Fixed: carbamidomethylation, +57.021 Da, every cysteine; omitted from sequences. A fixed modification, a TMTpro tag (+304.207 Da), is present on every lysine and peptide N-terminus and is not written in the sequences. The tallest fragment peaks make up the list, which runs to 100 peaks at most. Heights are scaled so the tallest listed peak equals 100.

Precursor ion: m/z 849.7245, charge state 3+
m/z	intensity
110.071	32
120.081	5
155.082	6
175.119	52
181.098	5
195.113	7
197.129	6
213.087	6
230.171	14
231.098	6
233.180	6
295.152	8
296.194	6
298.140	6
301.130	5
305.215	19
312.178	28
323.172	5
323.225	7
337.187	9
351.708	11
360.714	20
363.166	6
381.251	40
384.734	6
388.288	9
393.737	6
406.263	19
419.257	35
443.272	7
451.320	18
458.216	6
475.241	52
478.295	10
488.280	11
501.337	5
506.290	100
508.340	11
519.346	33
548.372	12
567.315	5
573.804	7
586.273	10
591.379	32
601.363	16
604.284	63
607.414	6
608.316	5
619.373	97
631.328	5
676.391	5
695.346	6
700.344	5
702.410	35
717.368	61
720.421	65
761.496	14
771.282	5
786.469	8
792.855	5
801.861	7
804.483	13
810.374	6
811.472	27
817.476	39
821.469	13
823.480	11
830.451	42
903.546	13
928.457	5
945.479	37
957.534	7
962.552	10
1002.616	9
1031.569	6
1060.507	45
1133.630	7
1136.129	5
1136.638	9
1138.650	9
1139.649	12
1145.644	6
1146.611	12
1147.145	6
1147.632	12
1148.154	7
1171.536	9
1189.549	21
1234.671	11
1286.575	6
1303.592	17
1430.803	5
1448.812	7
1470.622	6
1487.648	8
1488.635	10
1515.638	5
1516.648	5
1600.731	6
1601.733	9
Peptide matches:
#1 NSITEIS[Phospho]DNEDDLLEYHR (prob. 99%)
Modified residues: phosphorylation on S7
Calculated monoisotopic mass: 2546.1498 Da
Precursor error: +0.7 ppm
Explained intensity: 61%
Bond coverage: 15 of 17
From protein: Pleckstrin homology-like domain family B member 1 (PHLDB1, Q86UU1)
Order not shown by the fragments: E5-I6, S7-D8
Fragment matches:
| m/z | ion |
|---|---|
| 110.071 | immonium H |
| 175.119 | y1 |
| 213.087 | int(TE-H2O) |
| 231.098 | int(TE) |
| 295.152 | y2-NH3 |
| 301.130 | int(YH) |
| 305.215 | whole tag |
| 312.178 | y2 |
| 419.257 | b1 |
| 458.216 | y3-NH3 |
| 475.241 | y3 |
| 478.295 | a2 |
| 488.280 | b2-H2O |
| 506.290 | b2 |
| 586.273 | y4-H2O |
| 591.379 | a3 |
| 601.363 | b3-H2O |
| 604.284 | y4 |
| 619.373 | b3 |
| 700.344 | y5-NH3 |
| 702.410 | b4-H2O |
| 717.368 | y5 |
| 720.421 | b4 |
| 830.451 | y6 |
| 928.457 | y7-NH3 |
| 945.479 | y7 |
| 962.552 | b6 |
| 1031.569 | b7-H3PO4 |
| 1060.507 | y8 |
| 1171.536 | y9-H2O |
| 1189.549 | y9 |
| 1286.575 | y10-NH3 |
| 1303.592 | y10 |
| 1470.622 | b10-NH3 |
| 1487.648 | b10 |
| 1600.731 | y13-H3PO4 |
| 1601.733 | y13-H3PO4 isotope |

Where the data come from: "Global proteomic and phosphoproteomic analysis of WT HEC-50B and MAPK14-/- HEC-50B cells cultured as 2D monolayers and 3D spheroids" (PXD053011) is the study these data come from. The sample was obtained from Homo sapiens. Recorded for this sample: strain: HEC-50B; material: cells; time: 12 days culture; extract: phosphopeptides (Fe-NTA enrichment); mixed conditions: wild type and MAPK14 knockout, 2D monolayer and 3D spheroid; fraction: 3. Protease: trypsin. Instrument and fragmentation method: Orbitrap Exploris 480, HCD.